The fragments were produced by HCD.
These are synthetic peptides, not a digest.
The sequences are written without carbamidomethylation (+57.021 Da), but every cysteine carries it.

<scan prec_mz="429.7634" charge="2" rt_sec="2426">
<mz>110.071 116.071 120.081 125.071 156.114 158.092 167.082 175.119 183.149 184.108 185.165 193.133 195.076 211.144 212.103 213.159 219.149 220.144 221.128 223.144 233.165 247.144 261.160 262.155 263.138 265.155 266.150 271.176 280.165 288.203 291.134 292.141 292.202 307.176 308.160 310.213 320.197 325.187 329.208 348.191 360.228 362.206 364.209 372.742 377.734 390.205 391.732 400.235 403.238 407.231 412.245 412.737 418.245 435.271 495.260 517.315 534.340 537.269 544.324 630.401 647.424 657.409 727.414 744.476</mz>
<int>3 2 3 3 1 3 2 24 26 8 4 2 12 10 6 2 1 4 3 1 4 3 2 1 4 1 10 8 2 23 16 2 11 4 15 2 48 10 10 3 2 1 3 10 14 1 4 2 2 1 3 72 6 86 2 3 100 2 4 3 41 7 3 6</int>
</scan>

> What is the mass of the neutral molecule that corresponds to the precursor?
857.512 Da, where the mass equals 2 times (m/z − 1.00728).

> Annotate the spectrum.
175.119 = y1 +R, 288.203 = y2 +I, 435.271 = y3 +F, 534.340 = y4 +V, 647.424 = y5 +I, 744.476 = y6 +P, 372.742 = y6^2, 212.103 = b2 +NP, 325.187 = b3 +I, 158.092 = y1-NH3, 271.176 = y2-NH3, 418.245 = y3-NH3, 517.315 = y4-NH3, 630.401 = y5-NH3, 195.076 = b2-NH3, 307.176 = b3-H2O, 308.160 = b3-NH3, 407.231 = b4-NH3, 184.108 = a2, 183.149 = internal PI-CO, 185.165 = internal IV-CO, 211.144 = internal PI, 213.159 = internal IV, 219.149 = internal VF-CO, 233.165 = internal FI-CO, 247.144 = internal VF, 261.160 = internal FI, 310.213 = internal PIV, 360.228 = internal IVF, 120.081 = F immonium

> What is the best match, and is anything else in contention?
NPIVFIR
Probability correct: 99%
Close rivals: none found

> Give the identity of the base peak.
m/z 534.340 is due to y4, that is, the last 4 residues (VFIR), charge 1+.

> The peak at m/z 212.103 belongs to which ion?
Ion: b2. m/z: 212.103. Corresponds to the first 2 residues (NP), charge 1+.

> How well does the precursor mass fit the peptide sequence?
Calculated m/z 429.7634 implies an error of -0.1 ppm.